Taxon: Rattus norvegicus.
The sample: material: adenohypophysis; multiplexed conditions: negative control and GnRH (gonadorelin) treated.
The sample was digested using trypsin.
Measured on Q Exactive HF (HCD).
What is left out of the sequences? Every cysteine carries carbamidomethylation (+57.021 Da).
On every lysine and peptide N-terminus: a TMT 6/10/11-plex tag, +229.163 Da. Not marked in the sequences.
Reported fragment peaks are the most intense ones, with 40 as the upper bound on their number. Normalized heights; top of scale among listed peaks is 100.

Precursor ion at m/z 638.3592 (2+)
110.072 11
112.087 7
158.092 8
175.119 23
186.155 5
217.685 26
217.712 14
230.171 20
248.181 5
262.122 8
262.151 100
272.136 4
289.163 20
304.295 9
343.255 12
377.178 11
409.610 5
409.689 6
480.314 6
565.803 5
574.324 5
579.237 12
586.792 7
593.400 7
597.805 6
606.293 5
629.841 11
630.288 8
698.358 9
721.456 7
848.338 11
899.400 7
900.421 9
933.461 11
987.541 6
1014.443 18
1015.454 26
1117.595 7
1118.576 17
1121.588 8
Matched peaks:
ion	m/z
y1 +R	175.12
y2 +N	289.16
y7	933.46
b1 +L	343.26
b2 +H	480.31
b3 +L	593.40
b4 +Q	721.46
y1-NH3	158.09
y2-NH3	272.14
precursor-NH3^2	629.84
Imm-H	110.07
Imm-R-NH3	112.09
intact tag	230.17
Candidates, best first:
  LHLQHENR [99%]
Modified residues: only the fixed ones
Precursor error: -0.6 ppm
Bonds covered: 6 of 7
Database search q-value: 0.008
Protein match: Adenylate cyclase type 6 (Adcy6, Q03343)
Measured neutral mass: 1274.704 Da
Residues whose order the peaks leave open: H5-E6